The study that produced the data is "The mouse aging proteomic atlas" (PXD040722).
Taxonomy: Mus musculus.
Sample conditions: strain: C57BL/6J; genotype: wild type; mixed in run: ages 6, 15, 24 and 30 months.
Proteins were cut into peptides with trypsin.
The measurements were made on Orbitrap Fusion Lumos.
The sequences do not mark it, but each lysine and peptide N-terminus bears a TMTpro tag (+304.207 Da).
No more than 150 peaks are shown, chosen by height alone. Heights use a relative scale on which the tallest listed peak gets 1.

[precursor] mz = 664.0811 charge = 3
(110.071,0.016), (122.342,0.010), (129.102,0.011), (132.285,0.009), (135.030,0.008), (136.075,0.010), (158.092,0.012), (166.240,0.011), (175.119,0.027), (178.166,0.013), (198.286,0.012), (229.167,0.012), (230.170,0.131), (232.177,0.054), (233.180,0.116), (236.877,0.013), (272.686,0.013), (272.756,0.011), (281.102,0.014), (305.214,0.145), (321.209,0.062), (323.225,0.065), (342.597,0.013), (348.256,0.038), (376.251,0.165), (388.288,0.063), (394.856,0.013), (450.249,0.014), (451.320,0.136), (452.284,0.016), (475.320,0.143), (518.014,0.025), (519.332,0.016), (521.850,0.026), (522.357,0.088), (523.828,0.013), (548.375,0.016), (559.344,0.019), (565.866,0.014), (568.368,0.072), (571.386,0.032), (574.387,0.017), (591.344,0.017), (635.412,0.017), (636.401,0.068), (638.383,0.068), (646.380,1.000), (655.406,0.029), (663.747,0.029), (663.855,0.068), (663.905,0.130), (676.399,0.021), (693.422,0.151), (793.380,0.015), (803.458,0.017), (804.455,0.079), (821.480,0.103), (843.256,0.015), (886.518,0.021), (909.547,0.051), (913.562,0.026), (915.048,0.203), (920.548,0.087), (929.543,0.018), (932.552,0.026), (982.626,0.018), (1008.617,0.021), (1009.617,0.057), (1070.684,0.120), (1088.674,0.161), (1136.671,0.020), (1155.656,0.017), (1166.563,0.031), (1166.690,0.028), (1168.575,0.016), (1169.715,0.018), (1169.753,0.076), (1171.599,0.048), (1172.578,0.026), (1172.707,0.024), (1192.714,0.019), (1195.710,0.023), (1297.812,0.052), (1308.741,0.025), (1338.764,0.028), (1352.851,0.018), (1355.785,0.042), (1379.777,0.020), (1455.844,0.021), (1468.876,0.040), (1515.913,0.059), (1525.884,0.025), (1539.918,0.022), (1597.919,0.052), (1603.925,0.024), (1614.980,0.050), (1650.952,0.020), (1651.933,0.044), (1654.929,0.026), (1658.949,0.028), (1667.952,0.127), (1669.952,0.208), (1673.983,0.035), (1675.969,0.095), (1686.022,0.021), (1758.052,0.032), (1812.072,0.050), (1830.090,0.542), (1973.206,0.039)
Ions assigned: 451.320: y1 +K; 522.357: y2 +A; 636.401: y3 +N; 693.422: y4 +G; 821.480: y5 +Q; 920.548: y6 +V; 1352.851: y7 +K; 1515.913: y8 +Y; 1614.980: y9 +V; 376.251: b1 +A; 475.320: b2 +V; 638.383: b3 +Y; 1070.684: b4 +K; 1169.753: b5 +V; 1297.812: b6 +Q; 1468.876: b8 +GN; 1539.918: b9 +A; 676.399: y4-NH3; 804.455: y5-NH3; 348.256: a1; 136.075: imm(Y); 305.214: whole tag
Putative peptide: AVYKVQGNAK - 99%
Calculated monoisotopic mass: 1989.2193 Da
Mass error: +1.1 ppm
Bond coverage: 9 of 9
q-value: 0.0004
Measured neutral mass: 1989.221 Da
Order not shown by the fragments: none